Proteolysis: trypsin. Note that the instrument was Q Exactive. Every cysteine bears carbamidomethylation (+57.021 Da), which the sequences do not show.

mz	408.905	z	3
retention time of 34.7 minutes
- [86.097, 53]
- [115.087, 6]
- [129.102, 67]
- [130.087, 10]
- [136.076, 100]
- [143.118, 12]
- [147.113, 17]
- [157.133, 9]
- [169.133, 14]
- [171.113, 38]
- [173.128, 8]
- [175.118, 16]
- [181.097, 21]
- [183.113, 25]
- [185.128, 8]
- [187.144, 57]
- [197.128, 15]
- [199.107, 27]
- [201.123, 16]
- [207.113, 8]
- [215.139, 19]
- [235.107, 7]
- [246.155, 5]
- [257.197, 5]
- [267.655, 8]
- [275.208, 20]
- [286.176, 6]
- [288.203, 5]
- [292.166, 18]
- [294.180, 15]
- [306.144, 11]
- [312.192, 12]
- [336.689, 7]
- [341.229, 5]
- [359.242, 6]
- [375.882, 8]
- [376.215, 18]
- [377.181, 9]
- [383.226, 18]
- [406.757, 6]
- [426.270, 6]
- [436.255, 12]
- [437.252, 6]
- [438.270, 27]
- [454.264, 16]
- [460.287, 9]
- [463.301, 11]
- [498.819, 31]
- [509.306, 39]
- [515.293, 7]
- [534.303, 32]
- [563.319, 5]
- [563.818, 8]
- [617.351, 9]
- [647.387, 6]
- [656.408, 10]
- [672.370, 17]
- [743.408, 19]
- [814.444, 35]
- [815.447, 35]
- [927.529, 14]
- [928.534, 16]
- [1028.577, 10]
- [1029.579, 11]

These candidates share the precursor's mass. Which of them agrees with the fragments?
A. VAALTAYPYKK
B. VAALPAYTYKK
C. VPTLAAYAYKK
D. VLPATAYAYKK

Option C: VPTLAAYAYKK.

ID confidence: 99%
Fragment assignments: y1+ at 147.113; y2+ at 275.208; y3+ at 438.270; y4+ at 509.306; y5+ at 672.370; y5++ at 336.689; y6+ at 743.408; y7+ at 814.444; y8+ at 927.529; y9+ at 1028.577; y10++ at 563.319; y10+++ at 375.882; b2+ at 197.128; y1-H2O+ at 129.102; y1-NH3+ at 130.087; y2-H2O+ at 257.197; a2+ at 169.133; internal TLA at 286.176; internal PTL-H2O at 294.180; internal AAY at 306.144; internal PTL at 312.192; internal AAYA at 377.181; internal PTLA at 383.226; internal PTLAA at 454.264; imm L/I at 86.097; imm Y at 136.076; y7+ iso1 at 815.447; y8+ iso1 at 928.534; y9+ iso1 at 1029.579